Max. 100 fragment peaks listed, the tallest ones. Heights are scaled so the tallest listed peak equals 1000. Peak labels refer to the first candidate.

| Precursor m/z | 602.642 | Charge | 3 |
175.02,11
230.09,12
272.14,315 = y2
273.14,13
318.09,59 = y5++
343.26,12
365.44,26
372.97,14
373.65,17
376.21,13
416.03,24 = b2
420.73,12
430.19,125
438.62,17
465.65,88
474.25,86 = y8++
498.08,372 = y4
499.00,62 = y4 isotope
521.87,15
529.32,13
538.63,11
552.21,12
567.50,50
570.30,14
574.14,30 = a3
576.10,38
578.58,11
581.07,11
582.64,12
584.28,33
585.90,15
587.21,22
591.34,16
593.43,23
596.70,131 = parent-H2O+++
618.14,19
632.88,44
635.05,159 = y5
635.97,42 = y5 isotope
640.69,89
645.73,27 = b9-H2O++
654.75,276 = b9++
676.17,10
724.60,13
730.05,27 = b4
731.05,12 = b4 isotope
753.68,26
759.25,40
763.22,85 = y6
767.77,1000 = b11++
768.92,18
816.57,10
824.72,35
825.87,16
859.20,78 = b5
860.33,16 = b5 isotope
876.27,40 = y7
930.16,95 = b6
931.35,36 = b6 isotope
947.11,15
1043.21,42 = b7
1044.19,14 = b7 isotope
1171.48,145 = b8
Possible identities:
#1 [+229.1629]-EGWQEALQHPEPR	99%
Modified residues: a TMT 6/10/11-plex tag on the N-terminus
Monoisotopic mass: 1804.9059 Da
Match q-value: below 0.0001
From protein: Unconventional myosin-XVI (Myo16, Q5DU14)
Location: 1874-1886

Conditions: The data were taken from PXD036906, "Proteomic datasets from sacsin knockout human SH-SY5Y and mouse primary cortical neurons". Sample from Mus musculus. Protease used: trypsin. The fragmentation method was CID. MS2 resolution: low (0.5 m/z tolerance).